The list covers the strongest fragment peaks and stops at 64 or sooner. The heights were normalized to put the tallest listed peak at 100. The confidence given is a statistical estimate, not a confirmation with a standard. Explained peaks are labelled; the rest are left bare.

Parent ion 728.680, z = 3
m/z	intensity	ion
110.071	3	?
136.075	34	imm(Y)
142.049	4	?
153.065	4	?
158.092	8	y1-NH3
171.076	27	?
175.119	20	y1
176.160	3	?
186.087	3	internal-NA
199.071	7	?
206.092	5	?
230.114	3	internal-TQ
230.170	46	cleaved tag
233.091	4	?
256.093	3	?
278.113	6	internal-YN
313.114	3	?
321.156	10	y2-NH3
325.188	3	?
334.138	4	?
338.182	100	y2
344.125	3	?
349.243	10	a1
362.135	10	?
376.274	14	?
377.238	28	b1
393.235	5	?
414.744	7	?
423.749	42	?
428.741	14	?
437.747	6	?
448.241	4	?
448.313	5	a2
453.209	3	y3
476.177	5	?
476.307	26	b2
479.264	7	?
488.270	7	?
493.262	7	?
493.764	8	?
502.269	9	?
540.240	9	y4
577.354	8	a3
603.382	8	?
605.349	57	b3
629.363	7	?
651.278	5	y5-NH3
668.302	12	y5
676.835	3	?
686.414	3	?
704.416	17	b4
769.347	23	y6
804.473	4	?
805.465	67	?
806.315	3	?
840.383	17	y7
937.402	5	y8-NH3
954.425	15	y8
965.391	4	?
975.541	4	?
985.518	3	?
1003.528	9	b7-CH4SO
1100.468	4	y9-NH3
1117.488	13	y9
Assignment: [+229.1629]-FVEVM[+15.9949]SEYNATQSDYR
Reliability: highly likely, 90%
Modified residues: a TMT 6/10/11-plex tag on the N-terminus and oxidation on M5
Chemical formula: C92[13C]4H143N22[15N]O33S
Calculated monoisotopic mass: 2183.0044 Da
Backbone bonds with an ion: 13 of 15
Observed mass: 2183.018 Da

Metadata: The study's record names Homo sapiens and Mus musculus. Sample details: method: TMT isobaric labelling, high pH reversed-phase fractionation, nanoLC-MS/MS DDA; fraction: fraction 10. Proteins were proteolysed with trypsin. Tandem mass spectra were obtained by HCD.